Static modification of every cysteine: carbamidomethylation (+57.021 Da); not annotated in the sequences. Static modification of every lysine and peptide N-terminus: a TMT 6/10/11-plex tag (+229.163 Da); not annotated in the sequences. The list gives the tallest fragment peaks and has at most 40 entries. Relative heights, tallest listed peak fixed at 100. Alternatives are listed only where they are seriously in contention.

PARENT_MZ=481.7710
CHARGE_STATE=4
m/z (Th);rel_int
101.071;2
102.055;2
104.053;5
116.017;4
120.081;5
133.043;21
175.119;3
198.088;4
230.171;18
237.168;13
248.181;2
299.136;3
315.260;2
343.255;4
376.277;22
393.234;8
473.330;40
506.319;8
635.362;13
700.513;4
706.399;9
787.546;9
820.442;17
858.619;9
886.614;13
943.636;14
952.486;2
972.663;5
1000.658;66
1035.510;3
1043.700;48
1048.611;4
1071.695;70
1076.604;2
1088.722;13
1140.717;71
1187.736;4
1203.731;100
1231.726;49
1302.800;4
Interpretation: YLEANMTQSALPK (confident, 99%)
Molecular formula: C80[13C]8H144N18[15N]2O25S
Calculated monoisotopic mass: 1923.0541 Da
Precursor error: +0.4 ppm
Matched intensity: 23%
Bonds covered: 7 of 12
Taxon: Homo sapiens
Order not fixed by the main ion series: M6-L11
Ions assigned:
imm Q	101.07
imm E	102.06
imm M	104.05
intact tag	230.17
y2^2	237.17
y1	376.28
b1	393.23
y2	473.33
b2	506.32
b3	635.36
b4	706.40
b5	820.44
b7-NH3	1035.51

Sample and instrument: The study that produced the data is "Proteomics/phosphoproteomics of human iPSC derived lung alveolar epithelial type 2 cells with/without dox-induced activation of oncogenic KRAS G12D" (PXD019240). Species sampled: Homo sapiens. The sample: strain: iPSC line with NKX2-1 GFP and SFTPC tdTomato reporters; material: iPSC-derived alveolar epithelial type 2 cells; genotype: doxycycline-inducible KRAS G12D in AAVS1; extract: whole proteome; tmt mix: doxycycline vs vehicle. Enzyme: trypsin. Instrument: Q Exactive HF-X. Fragment peaks have been charge-reduced to 1+ wherever their charge could be determined.